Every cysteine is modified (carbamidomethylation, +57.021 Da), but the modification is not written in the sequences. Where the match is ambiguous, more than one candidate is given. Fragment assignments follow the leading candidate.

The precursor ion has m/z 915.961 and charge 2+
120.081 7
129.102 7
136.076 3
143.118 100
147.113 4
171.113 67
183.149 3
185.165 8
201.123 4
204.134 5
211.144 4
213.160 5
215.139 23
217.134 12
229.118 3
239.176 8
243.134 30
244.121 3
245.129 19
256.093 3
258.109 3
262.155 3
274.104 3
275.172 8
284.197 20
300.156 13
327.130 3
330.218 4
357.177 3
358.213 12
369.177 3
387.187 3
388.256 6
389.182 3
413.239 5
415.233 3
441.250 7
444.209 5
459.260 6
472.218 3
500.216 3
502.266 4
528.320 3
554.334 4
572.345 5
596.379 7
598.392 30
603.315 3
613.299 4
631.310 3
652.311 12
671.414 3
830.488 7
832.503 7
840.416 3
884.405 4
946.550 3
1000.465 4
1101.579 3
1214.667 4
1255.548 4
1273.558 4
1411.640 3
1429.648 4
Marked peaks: y1-18 = 129.102, y1 = 147.113, y9 = 1101.579, y10 = 1214.667
Candidate: LCDEVIEQLLEENVK (prob. 50%)
Measured neutral mass: 1829.907 Da

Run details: Protein cleavage by trypsin. Spectra were acquired by HCD fragmentation; the instrument was Orbitrap Exploris 480.